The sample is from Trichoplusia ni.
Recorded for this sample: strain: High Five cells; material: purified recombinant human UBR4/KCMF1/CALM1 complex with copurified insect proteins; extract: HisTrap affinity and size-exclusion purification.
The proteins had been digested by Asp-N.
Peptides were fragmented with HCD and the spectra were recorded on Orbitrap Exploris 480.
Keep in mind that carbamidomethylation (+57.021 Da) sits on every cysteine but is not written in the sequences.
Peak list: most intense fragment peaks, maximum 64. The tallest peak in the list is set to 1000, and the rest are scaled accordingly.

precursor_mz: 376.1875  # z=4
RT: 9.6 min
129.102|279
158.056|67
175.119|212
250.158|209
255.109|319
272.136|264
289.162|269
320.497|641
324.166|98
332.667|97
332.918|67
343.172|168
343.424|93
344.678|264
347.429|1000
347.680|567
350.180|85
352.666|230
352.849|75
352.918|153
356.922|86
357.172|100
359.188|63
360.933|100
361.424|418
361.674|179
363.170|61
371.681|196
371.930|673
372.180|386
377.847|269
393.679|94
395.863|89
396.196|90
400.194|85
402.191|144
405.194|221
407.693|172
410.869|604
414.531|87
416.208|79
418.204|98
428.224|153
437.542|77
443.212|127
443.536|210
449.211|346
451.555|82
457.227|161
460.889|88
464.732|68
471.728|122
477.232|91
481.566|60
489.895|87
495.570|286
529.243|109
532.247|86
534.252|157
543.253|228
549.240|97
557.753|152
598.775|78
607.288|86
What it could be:
- DRVGDRDRNENR	0.99
Calculated mass: 1500.7142 Da
Share of listed intensity explained: 65%
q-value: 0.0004
From protein: Protein PRRC2C-like (LOC113493000, A0A7E5VE28)
Neutral mass: 1500.721 Da
Residues whose order the peaks leave open: none
Fragment ions:
mz,ion
347.429,y11 4+
371.930,precursor-NH3 4+
320.497,y7 3+
410.869,y10 3+
347.680,y11 4+ isotope
372.180,precursor-NH3 4+ isotope
255.109,b2-NH3
289.162,y2
377.847,y9 3+
272.136,b2
344.678,y5 2+
543.253,b5
405.194,b10 3+
175.119,y1
371.681,precursor-H2O 4+
407.693,b7 2+
534.252,b9-NH3 2+
428.224,b4
557.753,y9-NH3 2+
402.191,y6 2+
443.212,b11 3+
471.728,y7-NH3 2+
529.243,y8-NH3 2+
418.204,y3
324.166,b8 3+
393.679,y6-NH3 2+
477.232,b8-NH3 2+
607.288,b10 2+
532.247,y4
350.180,b6 2+
400.194,y3-H2O
598.775,b10-NH3 2+